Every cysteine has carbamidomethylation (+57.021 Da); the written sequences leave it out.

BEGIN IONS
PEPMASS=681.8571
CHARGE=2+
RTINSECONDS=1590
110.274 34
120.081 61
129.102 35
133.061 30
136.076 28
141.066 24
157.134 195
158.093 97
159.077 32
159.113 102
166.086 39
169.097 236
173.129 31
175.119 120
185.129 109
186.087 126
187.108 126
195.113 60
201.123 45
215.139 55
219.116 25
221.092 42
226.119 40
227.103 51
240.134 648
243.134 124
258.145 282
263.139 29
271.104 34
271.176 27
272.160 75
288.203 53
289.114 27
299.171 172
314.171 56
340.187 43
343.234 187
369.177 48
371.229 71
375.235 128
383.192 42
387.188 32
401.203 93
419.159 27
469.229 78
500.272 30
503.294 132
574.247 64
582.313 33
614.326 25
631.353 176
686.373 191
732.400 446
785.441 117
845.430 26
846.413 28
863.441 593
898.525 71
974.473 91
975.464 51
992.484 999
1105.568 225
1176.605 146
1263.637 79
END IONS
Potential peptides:
1. VSAIEMTQQSLR: 99%
Mods: none; Backbone bonds with an ion: 11 of 11
Annotation:
- 175.119: y1 +R
- 288.203: y2 +L
- 375.235: y3 +S
- 503.294: y4 +Q
- 631.353: y5 +Q
- 732.400: y6 +T
- 863.441: y7 +M
- 992.484: y8 +E
- 1105.568: y9 +I
- 1176.605: y10 +A
- 1263.637: y11 +S
- 187.108: b2 +VS
- 258.145: b3 +A
- 371.229: b4 +I
- 500.272: b5 +E
- 158.093: y1-NH3
- 271.176: y2-NH3
- 614.326: y5-NH3
- 845.430: y7-H2O
- 846.413: y7-NH3
- 974.473: y8-H2O
- 975.464: y8-NH3
- 169.097: b2-H2O
- 240.134: b3-H2O
- 159.113: a2
- 343.234: a4
- 141.066: int(SA-H2O)
- 157.134: int(AI-CO)
- 159.077: int(SA)
- 173.129: int(SL-CO)
- 185.129: int(AI)
- 201.123: int(SL)
- 215.139: int(IE-CO)
- 243.134: int(IE)
- 272.160: int(SAI)
- 314.171: int(AIE)
- 401.203: int(SAIE)

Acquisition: The sample was obtained from Legionella pneumophila. Digestion protease: trypsin. Data were collected with HCD fragmentation on Q Exactive.